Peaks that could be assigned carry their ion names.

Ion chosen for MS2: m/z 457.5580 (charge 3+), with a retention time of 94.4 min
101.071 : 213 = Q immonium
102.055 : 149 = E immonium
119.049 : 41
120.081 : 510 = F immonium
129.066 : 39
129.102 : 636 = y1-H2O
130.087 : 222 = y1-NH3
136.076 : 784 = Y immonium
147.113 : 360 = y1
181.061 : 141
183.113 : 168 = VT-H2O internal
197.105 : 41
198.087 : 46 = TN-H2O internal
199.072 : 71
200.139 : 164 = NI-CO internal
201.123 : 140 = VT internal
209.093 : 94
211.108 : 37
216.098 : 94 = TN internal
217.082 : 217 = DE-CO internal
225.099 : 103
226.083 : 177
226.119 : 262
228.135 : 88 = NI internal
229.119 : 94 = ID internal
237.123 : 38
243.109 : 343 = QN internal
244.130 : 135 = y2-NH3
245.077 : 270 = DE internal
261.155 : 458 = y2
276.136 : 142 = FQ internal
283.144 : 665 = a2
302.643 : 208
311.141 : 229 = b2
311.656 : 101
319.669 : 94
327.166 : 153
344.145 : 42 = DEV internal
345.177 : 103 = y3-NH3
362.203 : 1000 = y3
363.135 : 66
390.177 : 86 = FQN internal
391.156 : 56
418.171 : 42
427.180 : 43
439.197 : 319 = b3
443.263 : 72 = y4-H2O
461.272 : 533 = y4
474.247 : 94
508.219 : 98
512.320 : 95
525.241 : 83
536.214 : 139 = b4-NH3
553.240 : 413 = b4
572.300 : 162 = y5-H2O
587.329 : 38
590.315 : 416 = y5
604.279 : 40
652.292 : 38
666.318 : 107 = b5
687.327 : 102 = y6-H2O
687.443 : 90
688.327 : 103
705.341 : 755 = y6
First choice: YFQNIDEVTNK (prob. 0.99)
Theoretical neutral mass: 1369.6514 Da; Matched intensity: 81%; Observed mass: 1369.652 Da

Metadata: The study profiles the whole proteomes of 7 Helicobacter pylori strains by LC-MS/MS. It searches the data against a non-redundant tryptic peptide database built from 52 sequenced H. pylori genomes, so that strains without a sequenced genome can also be analysed. Strains are clustered by proteome profile and compared with genome-based clustering, and phosphorylation sites are identified. Conditions of this sample: organism: Helicobacter pylori. Digestion protease: trypsin.